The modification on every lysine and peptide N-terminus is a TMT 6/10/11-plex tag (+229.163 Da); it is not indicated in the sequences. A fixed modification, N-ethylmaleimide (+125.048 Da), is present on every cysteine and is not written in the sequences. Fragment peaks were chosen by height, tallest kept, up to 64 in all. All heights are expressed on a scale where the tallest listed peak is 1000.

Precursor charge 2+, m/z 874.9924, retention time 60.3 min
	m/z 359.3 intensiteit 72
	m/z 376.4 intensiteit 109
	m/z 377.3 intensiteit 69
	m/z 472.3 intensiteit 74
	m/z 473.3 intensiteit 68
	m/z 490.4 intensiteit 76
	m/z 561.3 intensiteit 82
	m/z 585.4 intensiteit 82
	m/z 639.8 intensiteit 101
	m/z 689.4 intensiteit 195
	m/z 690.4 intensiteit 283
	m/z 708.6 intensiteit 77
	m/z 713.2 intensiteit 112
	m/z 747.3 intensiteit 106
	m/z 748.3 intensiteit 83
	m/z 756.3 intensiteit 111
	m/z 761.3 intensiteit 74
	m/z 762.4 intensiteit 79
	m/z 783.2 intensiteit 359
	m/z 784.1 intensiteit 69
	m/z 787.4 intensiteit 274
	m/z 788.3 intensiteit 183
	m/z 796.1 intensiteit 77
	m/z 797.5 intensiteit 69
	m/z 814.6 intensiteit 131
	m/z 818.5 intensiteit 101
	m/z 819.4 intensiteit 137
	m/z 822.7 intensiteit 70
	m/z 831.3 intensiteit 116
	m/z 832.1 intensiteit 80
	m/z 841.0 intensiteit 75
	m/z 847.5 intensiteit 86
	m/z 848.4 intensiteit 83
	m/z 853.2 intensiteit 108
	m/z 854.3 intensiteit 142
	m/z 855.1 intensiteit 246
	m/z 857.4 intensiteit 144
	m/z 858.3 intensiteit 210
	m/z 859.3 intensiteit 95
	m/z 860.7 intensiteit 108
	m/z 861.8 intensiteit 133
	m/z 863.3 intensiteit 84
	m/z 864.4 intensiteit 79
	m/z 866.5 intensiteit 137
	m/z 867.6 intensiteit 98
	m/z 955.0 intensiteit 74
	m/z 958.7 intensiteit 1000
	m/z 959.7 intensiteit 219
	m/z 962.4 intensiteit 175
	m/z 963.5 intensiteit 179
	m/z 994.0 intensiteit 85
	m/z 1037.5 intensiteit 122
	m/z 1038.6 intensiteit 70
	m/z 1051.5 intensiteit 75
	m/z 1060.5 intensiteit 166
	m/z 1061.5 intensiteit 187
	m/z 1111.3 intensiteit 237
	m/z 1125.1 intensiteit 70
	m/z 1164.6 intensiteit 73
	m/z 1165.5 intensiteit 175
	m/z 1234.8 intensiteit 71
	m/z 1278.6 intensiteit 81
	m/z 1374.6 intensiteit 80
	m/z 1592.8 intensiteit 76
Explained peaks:
376.4	y1 +K
689.4	y4 +ALE
962.4	y7 +ASD
1164.6	y9 +SN[Deamidated]
639.8	y10^2 +I
472.3	b2 +EL
585.4	b3 +I
787.4	b5 +SN[Deamidated]
858.3	b6 +A
1060.5	b8 +SD
859.3	b6 13C
Peptide call: ELISN[Deamidated]ASDALEK - 0.95
Precursor mass error: +5.3 ppm
Protein: Heat shock protein 75 kDa, mitochondrial (Trap1, Q9CQN1)
Protein positions: 117-128
Observed mass: 1747.970 Da
Residues whose order the peaks leave open: E1-L2, S4-N5, S7-D8, A9-E11

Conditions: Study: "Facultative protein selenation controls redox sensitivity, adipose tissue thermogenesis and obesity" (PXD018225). Biological source: Mus musculus. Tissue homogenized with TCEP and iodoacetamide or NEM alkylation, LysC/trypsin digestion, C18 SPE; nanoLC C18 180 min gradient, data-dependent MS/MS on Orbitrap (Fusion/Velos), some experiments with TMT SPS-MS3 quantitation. Proteolysis: trypsin. Data were collected with CID fragmentation on LTQ Orbitrap Velos. Fragments were measured at unit resolution, so match them within 0.5 m/z.